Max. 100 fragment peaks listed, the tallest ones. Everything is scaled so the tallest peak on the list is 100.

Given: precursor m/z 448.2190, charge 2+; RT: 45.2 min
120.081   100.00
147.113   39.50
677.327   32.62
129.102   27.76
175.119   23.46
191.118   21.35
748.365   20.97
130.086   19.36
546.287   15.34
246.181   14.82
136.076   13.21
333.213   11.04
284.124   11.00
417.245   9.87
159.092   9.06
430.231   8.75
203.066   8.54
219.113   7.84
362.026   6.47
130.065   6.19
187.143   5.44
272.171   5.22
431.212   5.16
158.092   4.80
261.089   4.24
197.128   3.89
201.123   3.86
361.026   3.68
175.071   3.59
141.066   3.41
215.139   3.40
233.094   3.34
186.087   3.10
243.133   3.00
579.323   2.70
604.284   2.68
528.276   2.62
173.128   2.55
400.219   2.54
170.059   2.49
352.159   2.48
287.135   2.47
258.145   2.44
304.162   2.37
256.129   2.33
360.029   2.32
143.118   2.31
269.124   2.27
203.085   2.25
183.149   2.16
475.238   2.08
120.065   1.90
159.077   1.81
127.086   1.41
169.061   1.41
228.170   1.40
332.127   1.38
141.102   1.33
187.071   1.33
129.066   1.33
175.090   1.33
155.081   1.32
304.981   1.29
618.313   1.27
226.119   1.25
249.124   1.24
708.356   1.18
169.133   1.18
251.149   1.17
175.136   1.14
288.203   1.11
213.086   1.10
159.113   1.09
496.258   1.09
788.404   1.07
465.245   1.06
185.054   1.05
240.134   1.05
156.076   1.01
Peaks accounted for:
immonium F 120.081
y1-NH3 158.092
internal-AM-CO 175.090
y1 175.119
a2 191.118
internal-AM 203.085
internal-EL-CO 215.139
b2 219.113
internal-ME-CO 233.094
internal-EL 243.133
internal-ME 261.089
y2-NH3 287.135
y2 304.162
internal-AME 332.127
y3-NH3 400.219
y3 417.245
y4-H2O 528.276
y4 546.287
y5 677.327
y6 748.365
Possible sequences:
1. FAMELER - 99%
PTMs: none | Elemental formula: C39H62N10O12S | Calculated monoisotopic mass: 894.4269 Da | Error: -3.9 ppm | Share of listed intensity explained: 49% | Bonds covered: 6 of 6 | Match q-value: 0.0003 | Protein match: DNA polymerase kappa (Polk, Q9QUG2) | Protein positions: 88-94 | Species: Mus musculus | Observed mass: 894.423 Da | Residues the ladder does not order: none

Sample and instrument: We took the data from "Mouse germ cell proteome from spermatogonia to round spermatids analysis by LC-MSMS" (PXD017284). The origin of the sample is Mus musculus. Sample details: material: male germ cells; time: round spermatids; fraction: fraction 1. Cleavage enzyme: trypsin. These are HCD spectra acquired on Q Exactive HF.